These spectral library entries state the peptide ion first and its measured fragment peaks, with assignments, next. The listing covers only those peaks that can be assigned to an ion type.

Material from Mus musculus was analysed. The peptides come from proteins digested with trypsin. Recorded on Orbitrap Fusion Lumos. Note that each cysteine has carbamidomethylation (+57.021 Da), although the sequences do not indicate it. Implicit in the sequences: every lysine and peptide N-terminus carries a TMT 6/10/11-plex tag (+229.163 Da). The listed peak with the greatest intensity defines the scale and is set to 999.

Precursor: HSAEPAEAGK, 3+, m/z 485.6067
184.119  98 [b1^2] | 217.153  48 [y2^2]
230.171  941 [whole tag] | 339.235  198 [a1]
367.230  535 [b1] | 376.276  451 [y1]
433.298  999 [y2] | 504.335  295 [y3]
615.367  99 [y4-H2O] | 626.346  47 [a4]
633.377  42 [y4] | 654.341  73 [b4]
How sure: 99%

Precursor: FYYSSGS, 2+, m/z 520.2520
136.076  683 [imm. Y] | 145.061  546 [y2-H2O]
147.077  23 [int. SS-CO] | 157.061  41 [int. SS-H2O]
163.072  191 [y2] | 175.072  19 [int. SS]
230.171  455 [whole tag] | 232.093  178 [y3-H2O]
349.245  186 [a1] | 377.240  695 [b1]
512.308  229 [a2] | 540.303  999 [b2]
675.372  188 [a3] | 703.366  289 [b3]
762.404  87 [a4] | 772.388  135 [b4-H2O]
790.398  120 [b4] | 849.435  42 [a5]
859.420  28 [b5-H2O] | 877.430  16 [b5]
How sure: 90%

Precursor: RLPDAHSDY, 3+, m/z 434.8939
136.076  479 [imm. Y] | 181.109  69 [int. AH-CO]
182.081  71 [y1] | 193.639  68 [b1^2]
209.103  55 [int. AH] | 213.087  40 [int. PD]
230.170  148 [whole tag] | 356.222  999 [b4^2]
391.740  176 [b5^2] | 460.268  42 [b6^2]
482.330  92 [b2-NH3] | 503.787  28 [b7^2]
694.411  82 [b4-NH3] | 711.436  141 [b4]
765.442  32 [b5-NH3] | 782.474  63 [b5]
How sure: 99%

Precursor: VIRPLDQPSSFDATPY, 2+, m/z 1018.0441
120.081  175 [imm. F] | 182.081  52 [y1]
226.119  52 [int. QP] | 230.171  510 [whole tag]
263.103  65 [int. FD] | 279.135  999 [y2]
301.244  175 [a1] | 326.172  82 [int. PLD]
329.239  286 [b1] | 350.135  52 [int. SFD]
380.183  51 [y3] | 442.323  168 [b2]
454.231  57 [int. PLDQ] | 534.221  116 [int. PSSFD]
581.398  318 [b3-NH3] | 598.425  130 [b3]
618.371  98 [b9^2] | 652.881  54 [b10-H2O^2]
653.382  65 [b10-H2O^2 iso1] | 661.886  83 [b10^2]
780.568  50 [a5] | 791.535  66 [b5-NH3]
792.934  452 [b12^2] | 793.435  736 [b12^2 iso1]
808.561  50 [b5] | 906.562  284 [b6-NH3]
923.588  778 [b6] | 1034.620  108 [b7-NH3]
1051.647  95 [b7] | 1584.859  124 [b12]
1585.860  189 [b12 iso1]
How sure: 99%